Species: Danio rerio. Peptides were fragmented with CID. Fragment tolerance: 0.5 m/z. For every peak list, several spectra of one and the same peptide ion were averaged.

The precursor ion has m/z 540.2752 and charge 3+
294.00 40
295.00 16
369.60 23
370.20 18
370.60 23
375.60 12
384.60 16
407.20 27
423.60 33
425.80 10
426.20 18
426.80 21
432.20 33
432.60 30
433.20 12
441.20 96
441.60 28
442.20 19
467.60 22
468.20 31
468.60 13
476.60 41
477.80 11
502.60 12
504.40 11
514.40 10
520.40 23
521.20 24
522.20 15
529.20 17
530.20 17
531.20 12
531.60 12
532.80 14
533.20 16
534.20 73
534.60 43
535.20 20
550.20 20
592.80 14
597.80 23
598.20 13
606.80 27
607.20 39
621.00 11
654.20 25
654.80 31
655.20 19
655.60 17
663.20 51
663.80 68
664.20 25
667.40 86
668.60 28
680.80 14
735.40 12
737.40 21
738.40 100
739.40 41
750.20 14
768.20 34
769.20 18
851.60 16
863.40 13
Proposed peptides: {"EHENEEIAFLLFK": "99%"}
PTMs: none
Molecular formula: C75H111N17O23
Theoretical neutral mass: 1617.8039 Da
Matched intensity: 48%
Backbone bonds with an ion: 6 of 12
Residues the ladder does not order: E1-E6, F12-K13
Peak assignments: 294.00 [y(2)], 369.60 [y(6)++], 384.60 [b(6)++], 407.20 [y(3)], 426.20 [y(7)++], 441.20 [b(7)++], 476.60 [b(8)++], 520.40 [y(4)], 534.20 [precursor-H2O+++], 550.20 [b(9)++], 607.20 [b(10)++], 663.80 [b(11)++], 667.40 [y(5)], 668.60 [y(5) M+1], 738.40 [y(6)], 739.40 [y(6) M+1], 750.20 [b(6)-H2O], 768.20 [b(6)], 769.20 [b(6) M+1]